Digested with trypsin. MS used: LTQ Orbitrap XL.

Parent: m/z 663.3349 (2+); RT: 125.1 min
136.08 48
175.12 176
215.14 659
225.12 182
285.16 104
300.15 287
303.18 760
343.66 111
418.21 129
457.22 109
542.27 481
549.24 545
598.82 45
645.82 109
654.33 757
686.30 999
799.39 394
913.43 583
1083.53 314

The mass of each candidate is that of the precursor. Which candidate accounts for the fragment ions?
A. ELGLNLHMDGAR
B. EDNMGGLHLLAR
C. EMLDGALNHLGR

Candidate A. b and y ions matched: 13 for A, 2 for B and 2 for C.

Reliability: high
Fragment ions: 175.12 is y1 +R, 303.18 is y3 +GA, 418.21 is y4 +D, 549.24 is y5 +M, 686.30 is y6 +H, 343.66 is y6++, 799.39 is y7 +L, 913.43 is y8 +N, 457.22 is y8++, 1083.53 is y10 +GL, 542.27 is y10++, 598.82 is y11++ +L, 300.15 is b3 +ELG, 225.12 is b2-H2O, 215.14 is a2, 654.33 is parent-H2O++, 285.16 is int. GLN